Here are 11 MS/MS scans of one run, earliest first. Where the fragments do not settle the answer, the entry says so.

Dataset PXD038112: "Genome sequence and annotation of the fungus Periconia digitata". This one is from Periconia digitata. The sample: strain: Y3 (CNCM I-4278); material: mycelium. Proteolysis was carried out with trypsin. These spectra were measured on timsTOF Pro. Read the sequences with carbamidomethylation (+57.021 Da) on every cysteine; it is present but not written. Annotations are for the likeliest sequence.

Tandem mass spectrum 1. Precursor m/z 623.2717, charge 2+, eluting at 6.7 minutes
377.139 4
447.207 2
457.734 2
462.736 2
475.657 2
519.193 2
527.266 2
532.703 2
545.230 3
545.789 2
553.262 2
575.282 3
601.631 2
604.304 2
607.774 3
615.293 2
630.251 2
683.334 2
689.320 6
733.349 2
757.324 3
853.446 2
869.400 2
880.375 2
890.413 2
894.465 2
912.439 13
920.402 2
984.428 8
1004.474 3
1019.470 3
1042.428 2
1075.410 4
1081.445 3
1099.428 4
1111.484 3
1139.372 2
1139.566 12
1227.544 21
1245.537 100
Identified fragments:
m/z 447.21: y4
m/z 869.40: y8
m/z 984.43: y9 +D
m/z 377.14: b3 +FND
m/z 1099.43: b10
m/z 1081.45: y10-NH3
m/z 1245.54: p
Likeliest peptide: FNDLGHDENGK
Reliability: 80%
Precursor neutral mass: 1244.529 Da

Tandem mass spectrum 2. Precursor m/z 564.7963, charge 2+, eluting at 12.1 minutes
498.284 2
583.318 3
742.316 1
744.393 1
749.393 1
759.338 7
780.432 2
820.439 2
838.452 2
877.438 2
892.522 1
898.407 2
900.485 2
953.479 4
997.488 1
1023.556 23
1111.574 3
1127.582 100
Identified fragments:
m/z 759.34: y6
m/z 838.45: b7
m/z 953.48: b8 +D
m/z 742.32: y6-NH3
m/z 898.41: y7-NH3
m/z 997.49: y8-NH3
m/z 820.44: b7-H2O
Likeliest peptide: IVRPGWEDR isolated at M+1
Reliability: 90%
Modified residues: none
Source protein: ABC transporter domain-containing protein (PDIGIT_LOCUS3732, A0A9W4U8C4)
Precursor neutral mass: 1127.578 Da (M+1 peak)

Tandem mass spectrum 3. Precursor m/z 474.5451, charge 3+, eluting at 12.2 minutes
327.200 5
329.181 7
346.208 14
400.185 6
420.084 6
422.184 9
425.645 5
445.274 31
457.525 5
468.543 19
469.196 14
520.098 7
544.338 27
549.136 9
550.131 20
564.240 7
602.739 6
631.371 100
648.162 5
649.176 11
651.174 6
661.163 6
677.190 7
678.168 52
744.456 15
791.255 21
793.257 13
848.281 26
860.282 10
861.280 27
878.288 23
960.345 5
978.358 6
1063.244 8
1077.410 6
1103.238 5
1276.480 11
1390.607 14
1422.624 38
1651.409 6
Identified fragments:
m/z 346.21: y3 +QAK
m/z 445.27: y4 +V
m/z 544.34: y5 +V
m/z 631.37: y6 +S
m/z 744.46: y7 +L
m/z 549.14: b5
m/z 678.17: b6 +E
m/z 791.26: b7 +L
m/z 878.29: b8 +S
m/z 602.74: b11++ +VVQ
m/z 329.18: y3-NH3
m/z 860.28: b8-H2O
m/z 468.54: p-H2O+++
m/z 327.20: VVQ internal
m/z 520.10: HAE[Cation:Fe]E internal
Likeliest peptide: ASHAEELSVVQAK, carrying an iron(III) ion in place of three protons (+52.911 Da) at an undetermined site
Reliability: 90%
Source protein: Uncharacterized protein (PDIGIT_LOCUS7175, A0A9W4UFV2)
Precursor neutral mass: 1420.613 Da

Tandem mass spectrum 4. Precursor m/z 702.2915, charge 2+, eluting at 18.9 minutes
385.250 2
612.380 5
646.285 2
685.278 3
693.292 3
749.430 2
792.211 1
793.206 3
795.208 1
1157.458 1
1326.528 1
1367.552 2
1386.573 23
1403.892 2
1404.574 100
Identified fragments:
m/z 385.25: y3 +PLR
m/z 612.38: y6 +AGV
m/z 749.43: y7 +H
m/z 792.21: b6
m/z 1157.46: y10-H2O
m/z 693.29: p-H2O++
Likeliest peptide: DLEEDHAGVPLR with an iron(III) ion in place of three protons (+52.911 Da); the site is not settled
Reliability: 40%
Precursor neutral mass: 1402.568 Da

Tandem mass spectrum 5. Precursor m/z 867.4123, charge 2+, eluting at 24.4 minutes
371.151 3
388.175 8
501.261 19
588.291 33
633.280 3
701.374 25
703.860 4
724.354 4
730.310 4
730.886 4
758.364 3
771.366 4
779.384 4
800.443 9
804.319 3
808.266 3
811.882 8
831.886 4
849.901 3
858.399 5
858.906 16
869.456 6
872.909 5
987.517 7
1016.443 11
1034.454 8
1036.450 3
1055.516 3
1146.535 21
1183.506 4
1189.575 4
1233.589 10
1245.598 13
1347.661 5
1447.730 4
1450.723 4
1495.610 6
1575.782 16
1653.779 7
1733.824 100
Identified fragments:
m/z 501.26: y4
m/z 588.29: y5 +S
m/z 701.37: y6 +I
m/z 800.44: y7 +V
m/z 1245.60: y11
m/z 1447.73: y13 +TT
m/z 724.35: y13++
m/z 1575.78: y14 +Q
m/z 388.18: b4
m/z 633.28: b7 +TGS
m/z 1146.54: b11
m/z 1233.59: b12 +S
m/z 779.38: y14-H2O++
m/z 371.15: b4-NH3
m/z 730.31: b8-H2O
m/z 1016.44: b10-NH3
m/z 858.40: p-H2O++
m/z 858.91: p-NH3++
m/z 1733.82: p
Likeliest peptide: SAQTTGSDWVISPQEK
Reliability: 99%
Modified residues: none
Source protein: Uncharacterized protein (PDIGIT_LOCUS6694, A0A9W4UCF4)
Precursor neutral mass: 1732.810 Da
Termini: one end was not made by the enzyme

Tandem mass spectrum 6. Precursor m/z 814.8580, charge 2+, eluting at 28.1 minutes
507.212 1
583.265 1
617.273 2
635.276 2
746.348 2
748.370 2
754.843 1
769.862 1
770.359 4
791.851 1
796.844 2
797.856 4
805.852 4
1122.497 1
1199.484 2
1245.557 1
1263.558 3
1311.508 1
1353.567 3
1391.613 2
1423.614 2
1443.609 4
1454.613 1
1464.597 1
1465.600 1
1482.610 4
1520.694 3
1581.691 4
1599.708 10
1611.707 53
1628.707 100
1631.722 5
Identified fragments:
m/z 635.28: y5
m/z 748.37: y6 +I
m/z 1122.50: b11
m/z 1353.57: b13 +AC
m/z 1482.61: b14 +E
m/z 617.27: y5-H2O
m/z 1311.51: y12-H2O
m/z 1464.60: b14-H2O
m/z 1465.60: b14-NH3
m/z 1454.61: a14
m/z 805.85: p-H2O++
m/z 1628.71: p
Likeliest peptide: VSIEAGSALIQACEK with an iron(III) ion in place of three protons (+52.911 Da) (unlocalised)
Reliability: 40%
Precursor neutral mass: 1627.701 Da

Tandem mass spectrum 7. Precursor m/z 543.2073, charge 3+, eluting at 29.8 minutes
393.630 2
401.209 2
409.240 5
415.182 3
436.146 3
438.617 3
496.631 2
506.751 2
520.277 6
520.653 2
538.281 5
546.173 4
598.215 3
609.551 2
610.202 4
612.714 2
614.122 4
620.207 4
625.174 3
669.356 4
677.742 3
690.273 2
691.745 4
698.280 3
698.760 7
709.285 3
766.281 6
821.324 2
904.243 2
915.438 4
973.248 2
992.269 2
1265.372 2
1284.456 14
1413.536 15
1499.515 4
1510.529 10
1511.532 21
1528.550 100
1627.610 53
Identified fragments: no assignments
Likeliest peptide: no peptide assigned
Precursor neutral mass: 1626.600 Da

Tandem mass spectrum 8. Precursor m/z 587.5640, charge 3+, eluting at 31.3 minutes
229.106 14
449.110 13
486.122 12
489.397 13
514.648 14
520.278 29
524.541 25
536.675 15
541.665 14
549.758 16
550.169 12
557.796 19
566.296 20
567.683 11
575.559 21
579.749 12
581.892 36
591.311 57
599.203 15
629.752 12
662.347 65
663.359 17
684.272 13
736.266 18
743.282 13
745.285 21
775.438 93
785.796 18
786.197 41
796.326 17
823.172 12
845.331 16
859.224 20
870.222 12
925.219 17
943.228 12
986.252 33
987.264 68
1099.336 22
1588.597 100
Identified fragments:
m/z 520.28: y4
m/z 591.31: y5 +A
m/z 662.35: y6 +A
m/z 775.44: y7 +L
m/z 629.75: y11++
m/z 1588.60: y14 +TDN
m/z 845.33: y15++ +T
m/z 986.25: b9
m/z 1099.34: b10 +L
m/z 785.80: y14-H2O++
m/z 581.89: p-NH3+++
Likeliest peptide: ATTDNDDAELAALMEK, carrying an iron(III) ion in place of three protons (+52.911 Da) at an undetermined site
Reliability: 40%
Precursor neutral mass: 1759.670 Da

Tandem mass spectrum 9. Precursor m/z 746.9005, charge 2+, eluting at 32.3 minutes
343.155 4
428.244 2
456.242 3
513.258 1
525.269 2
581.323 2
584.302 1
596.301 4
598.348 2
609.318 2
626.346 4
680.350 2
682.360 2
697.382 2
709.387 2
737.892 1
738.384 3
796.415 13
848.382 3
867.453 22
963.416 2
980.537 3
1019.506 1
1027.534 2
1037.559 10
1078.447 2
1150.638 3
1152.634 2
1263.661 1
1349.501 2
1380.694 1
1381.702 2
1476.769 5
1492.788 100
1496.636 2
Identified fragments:
m/z 525.27: y4
m/z 596.30: y5 +A
m/z 709.39: y6 +L
m/z 796.42: y7 +S
m/z 867.45: y8 +A
m/z 980.54: y9 +I
m/z 1037.56: y10 +G
m/z 1150.64: y11 +L
m/z 343.16: b3 +INN[Deamidated]
m/z 456.24: b4 +L
m/z 513.26: b5 +G
m/z 626.35: b6 +I
m/z 697.38: b7 +A
m/z 609.32: b6-NH3
m/z 680.35: b7-NH3
m/z 598.35: a6
m/z 737.89: p-H2O++
m/z 738.38: p-NH3++
m/z 1492.79: p
Likeliest peptide: INN[Deamidated]LGIASLAYNTK
Reliability: 55%
Alternative assignments: IN[Deamidated]NLGIASLAYNTK (45%)
The peaks do not settle the modification site.
Source protein: Mitochondrial outer membrane protein porin (PDIGIT_LOCUS11759, A0A9W4XNQ1)
Precursor neutral mass: 1491.786 Da

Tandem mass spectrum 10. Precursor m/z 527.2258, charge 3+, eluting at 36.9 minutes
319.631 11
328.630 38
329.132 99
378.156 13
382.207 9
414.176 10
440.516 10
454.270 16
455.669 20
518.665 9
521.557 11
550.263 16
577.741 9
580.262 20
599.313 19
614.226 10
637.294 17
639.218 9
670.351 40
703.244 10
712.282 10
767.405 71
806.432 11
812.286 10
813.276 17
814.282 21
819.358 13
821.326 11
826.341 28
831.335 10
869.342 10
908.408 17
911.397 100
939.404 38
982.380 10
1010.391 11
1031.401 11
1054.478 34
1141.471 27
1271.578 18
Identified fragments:
m/z 599.31: y5
m/z 670.35: y6 +A
m/z 767.41: y7 +P
m/z 813.28: b6
m/z 1141.47: y10-H2O
m/z 521.56: p-NH3+++
m/z 550.26: PAFAY internal
Likeliest peptide: CFIPIEPAFAYAK, carrying an iron(III) ion in place of three protons (+52.911 Da) at an undetermined site
Reliability: 40%
Precursor neutral mass: 1578.656 Da

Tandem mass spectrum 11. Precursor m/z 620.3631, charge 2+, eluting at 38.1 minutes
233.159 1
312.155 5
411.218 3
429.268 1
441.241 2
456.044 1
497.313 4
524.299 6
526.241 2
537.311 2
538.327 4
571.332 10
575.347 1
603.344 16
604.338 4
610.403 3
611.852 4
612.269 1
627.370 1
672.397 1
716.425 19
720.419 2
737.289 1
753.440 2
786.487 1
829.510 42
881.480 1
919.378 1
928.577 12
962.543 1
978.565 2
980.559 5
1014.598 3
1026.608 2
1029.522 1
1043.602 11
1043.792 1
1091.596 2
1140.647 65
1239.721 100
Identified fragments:
m/z 603.34: y5
m/z 716.43: y6 +L
m/z 829.51: y7 +L
m/z 928.58: y8 +V
m/z 1043.60: y9 +D
m/z 1140.65: y10 +P
m/z 312.16: b3 +VPD
m/z 411.22: b4 +V
m/z 524.30: b5 +L
m/z 720.42: b7-H2O
m/z 611.85: p-NH3++
m/z 1239.72: p
Likeliest peptide: VPDVLLTVLDR
Reliability: 99%
Modified residues: none
Source protein: Acyl-CoA dehydrogenase NM domain-like protein (PDIGIT_LOCUS6283, A0A9W4XLT6)
Precursor neutral mass: 1238.712 Da
Termini: one end was not made by the enzyme